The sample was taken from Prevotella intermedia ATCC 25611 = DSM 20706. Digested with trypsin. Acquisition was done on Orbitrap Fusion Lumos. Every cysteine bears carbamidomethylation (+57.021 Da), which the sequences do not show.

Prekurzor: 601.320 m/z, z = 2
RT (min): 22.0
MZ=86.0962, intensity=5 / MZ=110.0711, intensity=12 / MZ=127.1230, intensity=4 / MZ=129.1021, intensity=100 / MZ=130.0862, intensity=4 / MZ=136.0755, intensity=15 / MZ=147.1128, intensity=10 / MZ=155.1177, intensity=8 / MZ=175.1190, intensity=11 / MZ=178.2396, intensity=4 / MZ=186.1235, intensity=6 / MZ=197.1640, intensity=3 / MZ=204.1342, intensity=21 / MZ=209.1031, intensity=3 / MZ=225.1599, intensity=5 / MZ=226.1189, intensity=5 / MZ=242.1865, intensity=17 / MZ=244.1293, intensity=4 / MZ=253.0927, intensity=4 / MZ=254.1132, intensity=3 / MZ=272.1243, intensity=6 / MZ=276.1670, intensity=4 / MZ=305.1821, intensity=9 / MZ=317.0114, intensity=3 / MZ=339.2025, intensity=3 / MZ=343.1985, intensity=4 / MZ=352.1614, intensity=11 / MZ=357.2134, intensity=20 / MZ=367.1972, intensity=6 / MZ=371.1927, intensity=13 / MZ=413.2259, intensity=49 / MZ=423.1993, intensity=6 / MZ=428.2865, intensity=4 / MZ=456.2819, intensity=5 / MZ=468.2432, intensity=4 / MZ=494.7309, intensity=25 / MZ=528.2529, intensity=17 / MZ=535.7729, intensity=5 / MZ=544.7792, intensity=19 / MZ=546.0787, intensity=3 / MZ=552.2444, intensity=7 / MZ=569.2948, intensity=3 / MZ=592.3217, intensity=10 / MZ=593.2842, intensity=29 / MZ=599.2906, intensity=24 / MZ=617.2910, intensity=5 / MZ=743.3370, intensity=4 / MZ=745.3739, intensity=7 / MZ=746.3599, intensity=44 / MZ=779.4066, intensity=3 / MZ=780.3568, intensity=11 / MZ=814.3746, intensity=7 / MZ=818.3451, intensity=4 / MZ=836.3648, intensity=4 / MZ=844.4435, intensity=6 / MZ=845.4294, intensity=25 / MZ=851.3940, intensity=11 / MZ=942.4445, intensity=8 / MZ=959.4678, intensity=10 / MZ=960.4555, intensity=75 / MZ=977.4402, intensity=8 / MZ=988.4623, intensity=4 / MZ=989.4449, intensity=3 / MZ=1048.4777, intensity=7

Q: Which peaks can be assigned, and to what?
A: 86.0962 (imm. L/I); 110.0711 (imm. H); 175.1190 (y(1)); 225.1599 (b(2)-NH3); 242.1865 (b(2)); 244.1293 (internal KD); 253.0927 (internal N[Deamidated]H); 276.1670 (y(2)); 339.2025 (b(3)-H2O); 343.1985 (internal KDV); 357.2134 (b(3)); 413.2259 (y(3)); 428.2865 (a(4)); 456.2819 (b(4)); 528.2529 (y(4)); 535.7729 (y(9)-H2O++); 544.7792 (y(9)++); 599.2906 (y(5)); 746.3599 (y(6)); 845.4294 (y(7)); 942.4445 (y(8)-H2O); 960.4555 (y(8))

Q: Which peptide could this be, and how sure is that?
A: LKDVFAN[Deamidated]HTR
Match confidence: almost certain